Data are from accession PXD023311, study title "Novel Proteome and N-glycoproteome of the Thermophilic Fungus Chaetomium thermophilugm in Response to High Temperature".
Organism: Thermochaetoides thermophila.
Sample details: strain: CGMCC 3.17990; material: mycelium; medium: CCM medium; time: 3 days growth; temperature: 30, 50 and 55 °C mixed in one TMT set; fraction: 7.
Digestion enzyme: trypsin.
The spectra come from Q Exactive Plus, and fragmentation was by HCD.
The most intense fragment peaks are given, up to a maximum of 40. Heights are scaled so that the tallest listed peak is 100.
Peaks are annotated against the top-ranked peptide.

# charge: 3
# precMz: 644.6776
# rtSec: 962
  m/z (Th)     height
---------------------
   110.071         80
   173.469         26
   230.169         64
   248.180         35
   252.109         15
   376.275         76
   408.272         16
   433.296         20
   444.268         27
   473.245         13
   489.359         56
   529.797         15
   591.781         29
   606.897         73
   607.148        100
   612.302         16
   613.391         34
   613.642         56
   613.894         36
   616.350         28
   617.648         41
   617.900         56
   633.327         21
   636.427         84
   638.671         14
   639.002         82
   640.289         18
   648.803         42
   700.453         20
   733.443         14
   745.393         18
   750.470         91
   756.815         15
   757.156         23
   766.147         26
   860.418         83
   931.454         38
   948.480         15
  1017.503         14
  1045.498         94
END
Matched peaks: {"376.275": "y1 +K[TMT6plex]", "489.359": "y2 +I", "636.427": "y3 +F", "750.470": "y4 +N", "444.268": "y5^2+ +H", "616.350": "b4", "745.393": "b5 +E", "860.418": "b6 +D", "931.454": "b7 +A", "1045.498": "b8 +N", "591.781": "b9^2+ +H", "648.803": "b10^2+ +N", "733.443": "y4-NH3", "640.289": "b10-NH3^2+", "1017.503": "a8", "638.671": "parent-H2O^3+", "639.002": "parent-NH3^3+", "252.109": "int(NH)", "110.071": "Imm-H", "230.169": "tag ion"}
Potential peptides: {"[TMT6plex]-ETGVEDANHNFIK[TMT6plex]": "very high, 99%"}
PTMs: a TMT 6/10/11-plex tag on the N-terminus and a TMT 6/10/11-plex tag on K13
Calculated monoisotopic mass: 1931.0154 Da
Precursor error: -2.3 ppm
Intensity explained: 60%
Cleavages seen: 9 of 12
Protein match: Monopolin complex subunit Csm1/Pcs1 C-terminal domain-containing protein (CTHT_0034220, G0S653)
Position in protein: 240-252
Taxon: Chaetomium thermophilum
Order not shown by the fragments: E1-V4